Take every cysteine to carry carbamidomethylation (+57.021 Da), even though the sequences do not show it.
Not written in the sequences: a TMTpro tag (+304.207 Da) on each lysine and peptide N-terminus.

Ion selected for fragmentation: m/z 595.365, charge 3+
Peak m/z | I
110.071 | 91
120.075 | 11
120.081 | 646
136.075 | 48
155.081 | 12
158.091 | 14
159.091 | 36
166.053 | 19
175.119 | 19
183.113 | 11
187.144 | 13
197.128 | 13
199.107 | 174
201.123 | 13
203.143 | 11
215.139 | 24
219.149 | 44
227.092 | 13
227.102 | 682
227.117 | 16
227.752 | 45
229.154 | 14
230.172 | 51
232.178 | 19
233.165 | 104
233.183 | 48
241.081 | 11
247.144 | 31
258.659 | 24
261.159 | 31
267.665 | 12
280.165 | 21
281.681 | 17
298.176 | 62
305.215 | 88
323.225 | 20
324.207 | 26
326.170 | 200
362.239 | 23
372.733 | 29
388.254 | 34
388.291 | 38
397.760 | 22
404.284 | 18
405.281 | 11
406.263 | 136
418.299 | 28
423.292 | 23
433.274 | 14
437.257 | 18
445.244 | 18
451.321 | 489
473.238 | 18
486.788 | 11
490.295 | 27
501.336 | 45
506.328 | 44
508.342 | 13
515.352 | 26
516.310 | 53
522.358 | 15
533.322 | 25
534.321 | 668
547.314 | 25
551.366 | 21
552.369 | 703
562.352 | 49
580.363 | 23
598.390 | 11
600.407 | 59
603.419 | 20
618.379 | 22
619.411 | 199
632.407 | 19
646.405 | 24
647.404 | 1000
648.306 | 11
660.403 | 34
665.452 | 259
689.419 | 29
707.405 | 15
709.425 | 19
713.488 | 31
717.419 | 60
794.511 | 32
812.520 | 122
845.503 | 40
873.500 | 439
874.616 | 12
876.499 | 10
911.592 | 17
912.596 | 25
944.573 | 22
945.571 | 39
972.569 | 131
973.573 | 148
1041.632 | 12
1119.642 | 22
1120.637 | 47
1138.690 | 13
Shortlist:
  TQIPEVFLTK - 99%
Backbone bonds with an ion: 8 of 9 | From protein: Vitamin D-binding protein (GC, Q3MHN5) | Protein positions: 353-362 | Neutral mass: 1783.073 Da | Order not shown by the fragments: P4-E5
Marked peaks: 120.08 -> imm F, 187.14 -> internal LT-CO, 197.13 -> internal LT-H2O, 199.11 -> internal PE-CO, 215.14 -> internal LT, 219.15 -> internal VF-CO, 227.10 -> internal PE, 233.17 -> internal FL-CO, 247.14 -> internal VF, 261.16 -> internal FL, 305.22 -> whole tag, 326.17 -> internal PEV, 397.76 -> y_4-H2O++, 406.26 -> b_1+, 451.32 -> y_1+, 473.24 -> internal PEVF, 506.33 -> a_2+, 516.31 -> b_2-H2O+, 534.32 -> b_2+, 552.37 -> y_2+, 619.41 -> a_3+, 647.40 -> b_3+, 665.45 -> y_3+, 794.51 -> y_4-H2O+, 812.52 -> y_4+, 845.50 -> a_5+, 873.50 -> b_5+, 911.59 -> y_5+, 944.57 -> a_6+, 972.57 -> b_6+, 973.57 -> b_6+ 13C, 1119.64 -> b_7+

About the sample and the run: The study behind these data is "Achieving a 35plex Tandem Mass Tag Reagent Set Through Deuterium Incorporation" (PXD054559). Derived from Homo sapiens. Experimental condition: material: cells. Proteins were cut into peptides with trypsin. For these spectra the fragmentation method was HCD.